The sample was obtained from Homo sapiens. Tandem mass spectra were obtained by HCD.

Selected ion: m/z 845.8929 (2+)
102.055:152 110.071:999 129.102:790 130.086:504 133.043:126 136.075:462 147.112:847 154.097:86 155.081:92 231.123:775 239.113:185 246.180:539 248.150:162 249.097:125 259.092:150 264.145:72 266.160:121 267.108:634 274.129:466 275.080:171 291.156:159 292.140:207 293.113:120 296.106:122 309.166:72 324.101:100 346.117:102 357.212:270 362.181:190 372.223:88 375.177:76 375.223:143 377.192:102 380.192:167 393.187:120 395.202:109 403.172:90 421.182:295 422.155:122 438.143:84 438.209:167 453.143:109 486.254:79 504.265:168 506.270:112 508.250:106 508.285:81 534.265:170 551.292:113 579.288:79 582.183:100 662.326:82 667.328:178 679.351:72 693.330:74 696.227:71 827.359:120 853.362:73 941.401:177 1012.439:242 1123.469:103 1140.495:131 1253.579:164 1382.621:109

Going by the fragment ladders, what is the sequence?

The 2+ precursor ion, m/z 845.8929, has neutral mass 1689.771 Da.

y ions in order from the C-terminus, measured from water plus a proton (19.018):
y1 147.112: +128.094 = K
y2 246.180: +99.068 = V
y3 375.223: +129.043 = E
y4 504.265: +129.042 = E
y5 667.328: +163.063 = Y
y6 827.359: +160.031 = C(+57.02)
y7 941.401: +114.042 = N
y8 1012.439: +71.038 = A
y9 1140.495: +128.056 = Q
y10 1253.579: +113.084 = L/I
y11 1382.621: +129.042 = E
How far from the last y ion to MH+? 308.16 = an unassigned stretch

The b ions, taken from the N-terminus, build up from a proton (1.007):
b 309.166: +308.159 = an unassigned stretch
b 438.209: +129.043 = E
b 551.292: +113.083 = L/I
b 679.351: +128.059 = Q

Together the steps give (308.159 Da)ELQANC(cam)YEEVK, with each open stretch written as its mass. Each L may be isoleucine.

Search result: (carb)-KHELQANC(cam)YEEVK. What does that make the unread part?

308.159 = (carb)-KH (calculated 308.160)
Whole peptide: calculated 1689.778 Da, measured 1689.771.

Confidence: 99%
Explained peaks: imm E (102.055), imm H (110.071), y1-H2O (129.102), y1-NH3 (130.086), imm C(cam) (133.043), imm Y (136.075), y1 (147.112), int. HE-CO (239.113), y2 (246.180), int. HE-H2O (249.097), int. EE (259.092), int. HE (267.108), int. NC(cam) (275.080), b2-H2O (291.156), b2-NH3 (292.140), int. YE (293.113), int. C(cam)Y-CO (296.106), b2 (309.166), int. C(cam)Y (324.101), int. ANC(cam) (346.117), y3-H2O (357.212), int. HEL-H2O (362.181), y3 (375.223), int. HEL (380.192), b3-NH3 (421.182), int. YEE (422.155), int. NC(cam)Y (438.143), b3 (438.209), int. C(cam)YE (453.143), y4-H2O (486.254), y4 (504.265), int. HELQ (508.250), b4-NH3 (534.265), b4 (551.292), int. C(cam)YEE (582.183), b5-NH3 (662.326), y5 (667.328), b5 (679.351), y6 (827.359), y7 (941.401), y8 (1012.439), y9-NH3 (1123.469), y9 (1140.495), y10 (1253.579), y11 (1382.621)